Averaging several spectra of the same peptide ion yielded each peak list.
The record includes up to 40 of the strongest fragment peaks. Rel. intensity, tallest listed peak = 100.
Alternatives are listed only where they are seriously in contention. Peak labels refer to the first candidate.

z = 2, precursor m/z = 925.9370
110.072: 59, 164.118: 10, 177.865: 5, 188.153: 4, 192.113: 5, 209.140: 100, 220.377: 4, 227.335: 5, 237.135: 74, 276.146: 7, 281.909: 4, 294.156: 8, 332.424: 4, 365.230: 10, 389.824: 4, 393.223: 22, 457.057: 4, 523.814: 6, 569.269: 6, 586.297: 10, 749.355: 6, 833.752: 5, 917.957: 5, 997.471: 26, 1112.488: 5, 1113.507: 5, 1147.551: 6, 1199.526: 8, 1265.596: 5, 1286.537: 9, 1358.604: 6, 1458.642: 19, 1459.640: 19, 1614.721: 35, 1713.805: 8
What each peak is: y5 = 586.30; y6 = 749.36; y8 = 997.47; y9 = 1112.49; y10 = 1199.53; y11 = 1286.54; y13 = 1458.64; y15 = 1614.72; y16 = 1713.81; b2 = 237.14; b3 = 294.16; b4 = 393.22; b12 = 1265.60; y5-NH3 = 569.27; b3-H2O = 276.15; a2 = 209.14; a4 = 365.23; immonium H = 110.07; y9 isotope = 1113.51; y13 isotope = 1459.64
Sequence: HVGVTASSDTFYPGQER [99%]
Molecular formula: C80H119N23O28
Monoisotopic mass: 1849.8595 Da
Share of listed intensity explained: 85%
Backbone bonds with an ion: 10 of 16
Source protein: Uridine phosphorylase (udp, P12758)
Location: 152-168
Stretches of unproven order: T5-A6, T10-F11, P13-R17

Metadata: In terms of species, the sample is from Escherichia coli. The fragments were produced by HCD.